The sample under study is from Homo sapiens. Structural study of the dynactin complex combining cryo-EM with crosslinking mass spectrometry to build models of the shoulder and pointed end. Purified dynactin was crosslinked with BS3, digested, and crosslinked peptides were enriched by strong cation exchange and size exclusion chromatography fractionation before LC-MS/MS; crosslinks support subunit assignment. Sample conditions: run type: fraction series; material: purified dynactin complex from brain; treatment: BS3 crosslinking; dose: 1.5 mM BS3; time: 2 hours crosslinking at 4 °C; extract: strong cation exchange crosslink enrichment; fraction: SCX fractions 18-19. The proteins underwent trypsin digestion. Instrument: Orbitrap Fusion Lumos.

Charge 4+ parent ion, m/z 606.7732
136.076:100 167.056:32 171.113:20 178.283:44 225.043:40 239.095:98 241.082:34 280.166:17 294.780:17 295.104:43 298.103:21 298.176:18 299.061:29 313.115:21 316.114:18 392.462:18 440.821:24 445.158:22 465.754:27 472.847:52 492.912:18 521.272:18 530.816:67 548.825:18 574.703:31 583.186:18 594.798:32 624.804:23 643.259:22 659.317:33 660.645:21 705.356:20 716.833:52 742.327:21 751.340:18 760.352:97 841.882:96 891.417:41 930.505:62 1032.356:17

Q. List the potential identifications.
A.
* EGEEPTVYSDEEEPKDESARK: almost certain

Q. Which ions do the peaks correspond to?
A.
- imm. Y, 136.08
- y13^2, 760.35
- y14^2, 841.88
- y8, 930.51
- y12^2, 716.83
- y15^2, 891.42
- y11^2, 659.32
- y10^2, 594.80
- y8^2, 465.75
- b4, 445.16
- b6, 643.26
- b7, 742.33
- y17^3, 660.65
- b3-H2O, 298.10
- y6, 705.36
- y13-H2O^2, 751.34
- b3, 316.11
- PTV internal, 298.18
- y9-H2O^2, 521.27
- PTV-H2O internal, 280.17